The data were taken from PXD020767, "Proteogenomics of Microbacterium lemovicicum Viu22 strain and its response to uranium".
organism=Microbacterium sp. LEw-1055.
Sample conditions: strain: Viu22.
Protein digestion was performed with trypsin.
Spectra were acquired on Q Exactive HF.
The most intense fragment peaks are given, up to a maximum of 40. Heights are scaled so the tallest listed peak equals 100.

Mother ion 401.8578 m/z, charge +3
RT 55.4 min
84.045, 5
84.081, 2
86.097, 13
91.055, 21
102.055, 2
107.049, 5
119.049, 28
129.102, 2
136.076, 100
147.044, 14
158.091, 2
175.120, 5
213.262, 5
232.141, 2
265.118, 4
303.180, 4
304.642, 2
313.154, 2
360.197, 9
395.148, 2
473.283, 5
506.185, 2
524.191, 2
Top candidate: M(ox)SFPHLDAGGR
Certainty: 0.90
Monoisotopic mass: 1202.5502 Da
Precursor error: +1.1 ppm
Explained intensity: 13%
Bond coverage: 3 of 10
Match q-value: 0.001
Protein match: Cyclic pyranopterin monophosphate synthase MoaC (moaC, A0ACD4B7I1)
Residues whose order the peaks leave open: M1-D7, A8-G9
Identified fragments:
84.045, 5 n/a
84.081, 2 n/a
86.097, 13 imm(L/I)
91.055, 21 n/a
102.055, 2 n/a
107.049, 5 n/a
119.049, 28 n/a
129.102, 2 n/a
136.076, 100 n/a
147.044, 14 n/a
158.091, 2 y1-NH3
175.120, 5 y1
213.262, 5 n/a
232.141, 2 y2
265.118, 4 n/a
303.180, 4 n/a
304.642, 2 n/a
313.154, 2 n/a
360.197, 9 y4
395.148, 2 n/a
473.283, 5 n/a
506.185, 2 n/a
524.191, 2 n/a